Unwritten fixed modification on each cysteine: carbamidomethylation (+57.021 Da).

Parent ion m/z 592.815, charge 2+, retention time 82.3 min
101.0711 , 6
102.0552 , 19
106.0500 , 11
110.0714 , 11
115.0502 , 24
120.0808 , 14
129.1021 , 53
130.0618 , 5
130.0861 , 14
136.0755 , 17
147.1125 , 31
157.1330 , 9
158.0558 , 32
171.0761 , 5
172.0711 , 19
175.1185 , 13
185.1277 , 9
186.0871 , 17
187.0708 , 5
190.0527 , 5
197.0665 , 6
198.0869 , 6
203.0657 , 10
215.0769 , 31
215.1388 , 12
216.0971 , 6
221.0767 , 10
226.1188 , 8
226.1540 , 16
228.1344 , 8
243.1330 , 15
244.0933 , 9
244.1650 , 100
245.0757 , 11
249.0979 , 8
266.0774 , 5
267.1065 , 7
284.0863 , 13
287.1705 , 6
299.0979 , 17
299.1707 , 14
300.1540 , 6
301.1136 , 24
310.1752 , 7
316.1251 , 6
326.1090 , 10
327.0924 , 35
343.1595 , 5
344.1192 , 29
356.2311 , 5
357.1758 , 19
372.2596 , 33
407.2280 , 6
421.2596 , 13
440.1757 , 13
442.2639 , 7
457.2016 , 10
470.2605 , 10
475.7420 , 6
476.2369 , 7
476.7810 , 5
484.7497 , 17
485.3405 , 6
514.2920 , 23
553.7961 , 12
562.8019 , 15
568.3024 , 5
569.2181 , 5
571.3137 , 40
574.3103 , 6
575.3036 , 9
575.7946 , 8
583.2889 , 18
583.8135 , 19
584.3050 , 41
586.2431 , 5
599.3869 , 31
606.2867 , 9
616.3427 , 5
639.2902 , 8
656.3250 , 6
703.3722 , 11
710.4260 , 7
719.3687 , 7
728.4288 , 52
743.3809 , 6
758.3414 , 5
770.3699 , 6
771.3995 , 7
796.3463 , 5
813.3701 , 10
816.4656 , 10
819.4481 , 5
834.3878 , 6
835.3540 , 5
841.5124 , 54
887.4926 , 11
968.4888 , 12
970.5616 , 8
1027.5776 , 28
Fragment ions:
mz,ion
147.1125,y_1 +K
244.1650,y_2 +P
372.2596,y_3 +K
485.3405,y_4 +I
599.3869,y_5 +N
728.4288,y_6 +E
841.5124,y_7 +L
421.2596,y_7(2+)
970.5616,y_8 +E
1027.5776,y_9 +G
514.2920,y_9(2+)
158.0558,b_1 +(+43.01)-N
215.0769,b_2 +G
344.1192,b_3 +E
457.2016,b_4 +L
586.2431,b_5 +E
813.3701,b_7 +NI
129.1021,y_1-18
130.0861,y_1-17
226.1540,y_2-18
197.0665,b_2-18
326.1090,b_3-18
327.0924,b_3-17
440.1757,b_4-17
569.2181,b_5-17
796.3463,b_7-17
130.0618,a_1
316.1251,a_3
583.8135,p-18(2+)
584.3050,p-17(2+)
187.0708,int. GE
215.1388,int. EL-28
216.0971,int. EN-28
228.1344,int. NI
243.1330,int. EL
244.0933,int. EN
300.1540,int. GEL
356.2311,int. NIK
357.1758,int. LEN
470.2605,int. LENI
102.0552,Imm-E
First choice: (+43.01)-NGELENIKPK
Estimated confidence: very strong
Competing matches: none
Molecular formula: C50H85N15O18 | Explained intensity: 58% | Backbone bonds with an ion: 9 of 9 | Taxon: Homo sapiens | Neutral mass: 1183.615 Da | Residues the ladder does not order: none

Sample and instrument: The sample was obtained from Homo sapiens. Experimental condition: material: cell line; strain: 59M. Proteins were subjected to digestion with trypsin. Fragmentation used: HCD.